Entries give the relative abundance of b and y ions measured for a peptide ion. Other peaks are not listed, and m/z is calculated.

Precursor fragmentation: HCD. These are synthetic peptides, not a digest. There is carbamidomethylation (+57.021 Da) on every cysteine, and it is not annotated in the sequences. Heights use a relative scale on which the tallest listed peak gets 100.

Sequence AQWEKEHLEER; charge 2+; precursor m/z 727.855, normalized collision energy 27
1280.591 (rel. 9) b10
1255.607 (rel. 42) y9
1151.548 (rel. 16) b9
1069.527 (rel. 33) y8
1022.505 (rel. 8) b8
940.485 (rel. 39) y7
909.421 (rel. 5) b7
812.390 (rel. 41) y6
772.362 (rel. 15) b6
692.336 (rel. 17) y10 2+
683.347 (rel. 51) y5
643.320 (rel. 4) b5
628.307 (rel. 100) y9 2+
546.288 (rel. 14) y4
535.267 (rel. 6) y8 2+
515.225 (rel. 13) b4
470.746 (rel. 10) y7 2+
433.204 (rel. 11) y3
386.182 (rel. 13) b3
304.162 (rel. 36) y2
200.103 (rel. 45) b2
175.119 (rel. 15) y1

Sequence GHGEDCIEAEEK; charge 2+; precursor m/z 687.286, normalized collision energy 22
1227.458 (rel. 9) b11
1179.483 (rel. 83) y10
1122.462 (rel. 8) y9
1098.416 (rel. 17) b10
993.419 (rel. 10) y8
969.373 (rel. 6) b9
898.336 (rel. 12) b8
878.392 (rel. 12) y7
769.293 (rel. 7) b7
718.362 (rel. 4) y6
658.775 (rel. 15) y11 2+
656.209 (rel. 4) b6
614.233 (rel. 4) b11 2+
605.278 (rel. 9) y5
549.711 (rel. 2) b10 2+
496.179 (rel. 13) b5
476.235 (rel. 14) y4
405.198 (rel. 5) y3
381.152 (rel. 11) b4
276.155 (rel. 24) y2
252.109 (rel. 11) b3
195.088 (rel. 100) b2
147.113 (rel. 11) y1

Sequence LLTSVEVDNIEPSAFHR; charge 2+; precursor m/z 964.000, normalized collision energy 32
1700.824 (rel. 9) y15
1599.776 (rel. 11) y14
1512.744 (rel. 11) y13
1413.676 (rel. 50) y12
1284.633 (rel. 40) y11
1185.565 (rel. 64) y10
1084.589 (rel. 3) b10
1070.538 (rel. 39) y9
971.504 (rel. 2) b9
956.495 (rel. 19) y8
857.461 (rel. 3) b8
850.916 (rel. 2) y15 2+
843.411 (rel. 54) y7
800.392 (rel. 2) y14 2+
742.435 (rel. 2) b7
714.368 (rel. 100) y6
707.341 (rel. 1) y12 2+
643.366 (rel. 8) b6
617.315 (rel. 4) y5
530.283 (rel. 15) y4
514.324 (rel. 4) b5
459.246 (rel. 8) y3
415.255 (rel. 3) b4
328.223 (rel. 9) b3
312.178 (rel. 9) y2
227.175 (rel. 26) b2
175.119 (rel. 16) y1

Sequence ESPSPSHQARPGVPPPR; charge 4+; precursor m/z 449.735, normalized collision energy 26
741.900 (rel. 9) y14 2+
719.420 (rel. 3) y7
698.384 (rel. 35) y13 2+
649.857 (rel. 11) y12 2+
606.341 (rel. 10) y11 2+
556.297 (rel. 4) y16 3+
537.812 (rel. 22) y10 2+
527.287 (rel. 61) y15 3+
494.936 (rel. 69) y14 3+
473.783 (rel. 9) y9 2+
465.925 (rel. 100) y13 3+
433.574 (rel. 8) y12 3+
404.563 (rel. 11) y11 3+
369.224 (rel. 10) y3
272.172 (rel. 4) y2
233.642 (rel. 17) y4 2+
217.082 (rel. 7) b2
175.119 (rel. 3) y1

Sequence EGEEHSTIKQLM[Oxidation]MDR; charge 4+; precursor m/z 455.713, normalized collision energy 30
809.364 (rel. 25) y6
681.306 (rel. 25) y5
619.815 (rel. 25) y10 2+
576.299 (rel. 5) y9 2+
568.222 (rel. 28) y4
564.268 (rel. 35) y14 3+
545.261 (rel. 10) y13 3+
525.775 (rel. 15) y8 2+
506.241 (rel. 10) b9 2+
502.246 (rel. 5) y12 3+
469.233 (rel. 54) y7 2+
459.232 (rel. 23) y11 3+
421.186 (rel. 100) y3
341.157 (rel. 4) y5 2+
290.146 (rel. 32) y2
284.615 (rel. 3) y4 2+
187.071 (rel. 9) b2
175.119 (rel. 40) y1